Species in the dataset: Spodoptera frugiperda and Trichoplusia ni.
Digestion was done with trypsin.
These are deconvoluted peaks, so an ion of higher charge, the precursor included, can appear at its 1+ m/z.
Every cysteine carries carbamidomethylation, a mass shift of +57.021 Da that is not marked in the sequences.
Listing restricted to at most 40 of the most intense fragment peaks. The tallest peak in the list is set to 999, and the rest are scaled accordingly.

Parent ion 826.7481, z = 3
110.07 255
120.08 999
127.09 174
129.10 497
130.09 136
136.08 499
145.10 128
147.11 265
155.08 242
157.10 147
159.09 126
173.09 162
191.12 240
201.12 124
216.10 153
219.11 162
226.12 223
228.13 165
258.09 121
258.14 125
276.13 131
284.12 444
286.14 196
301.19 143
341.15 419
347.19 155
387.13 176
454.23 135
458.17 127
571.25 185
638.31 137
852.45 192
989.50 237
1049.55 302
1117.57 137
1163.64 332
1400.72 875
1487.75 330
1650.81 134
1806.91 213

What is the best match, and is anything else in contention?
FAGPADIGVYSPSVQHTLYQAEK, probability 0.99

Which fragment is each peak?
[(110.07, "imm H"), (120.08, "imm F"), (127.09, "internal-GP-CO"), (129.10, "y1-H2O"), (130.09, "y1-NH3"), (136.08, "imm Y"), (147.11, "y1"), (155.08, "internal-GP"), (157.10, "internal-GV"), (191.12, "a2"), (219.11, "b2"), (226.12, "internal-AGP"), (228.13, "internal-VQ"), (258.14, "y2-H2O"), (276.13, "b3"), (284.12, "internal-PAD"), (286.14, "internal-DIG"), (341.15, "internal-GPAD"), (347.19, "y3"), (454.23, "internal-PADIG"), (638.31, "y5"), (852.45, "y7"), (989.50, "y8"), (1117.57, "y9"), (1400.72, "y12"), (1487.75, "y13"), (1650.81, "y14"), (1806.91, "y16")]

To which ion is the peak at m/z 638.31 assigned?
Assignment for m/z 638.31: y5, i.e. the last 5 residues (YQAEK), charge 1+.

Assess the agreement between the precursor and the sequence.
The calculated m/z is 826.7482, so the error is -0.1 ppm.